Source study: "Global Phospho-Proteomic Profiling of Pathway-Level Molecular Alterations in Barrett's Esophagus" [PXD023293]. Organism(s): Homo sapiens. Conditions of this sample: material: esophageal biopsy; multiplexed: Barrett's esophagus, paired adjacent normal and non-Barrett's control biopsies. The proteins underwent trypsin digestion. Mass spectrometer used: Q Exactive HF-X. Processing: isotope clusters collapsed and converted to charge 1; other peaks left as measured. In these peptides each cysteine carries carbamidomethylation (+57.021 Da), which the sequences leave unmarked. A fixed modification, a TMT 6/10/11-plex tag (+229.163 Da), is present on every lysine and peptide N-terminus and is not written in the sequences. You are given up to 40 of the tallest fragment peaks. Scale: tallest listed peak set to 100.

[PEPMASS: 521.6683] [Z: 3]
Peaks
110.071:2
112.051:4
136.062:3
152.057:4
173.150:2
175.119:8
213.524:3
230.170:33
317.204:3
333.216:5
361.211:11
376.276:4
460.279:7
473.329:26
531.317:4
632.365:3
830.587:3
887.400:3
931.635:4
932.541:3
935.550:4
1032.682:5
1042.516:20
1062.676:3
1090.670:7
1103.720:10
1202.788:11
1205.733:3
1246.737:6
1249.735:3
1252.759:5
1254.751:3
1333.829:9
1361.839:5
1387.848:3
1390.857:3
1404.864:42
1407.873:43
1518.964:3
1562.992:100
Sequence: MVATTKPK - very high
Modifications: only the fixed ones | Elemental formula: C62[13C]12H130N13[15N]3O17S | Monoisotopic mass: 1561.9834 Da | Mass error: -0.2 ppm | Matched intensity: 56% | Bonds covered: 7 of 7 | Organism: Homo sapiens
Fragment annotation:
* 376.276 = y1
* 473.329 = y2
* 830.587 = y3
* 931.635 = y4
* 1032.682 = y5
* 1103.720 = y6
* 1202.788 = y7
* 361.211 = b1
* 460.279 = b2
* 531.317 = b3
* 632.365 = b4
* 1090.670 = b6
* 333.216 = a1
* 1062.676 = a6
* 1562.992 = precursor
* 230.170 = cleaved tag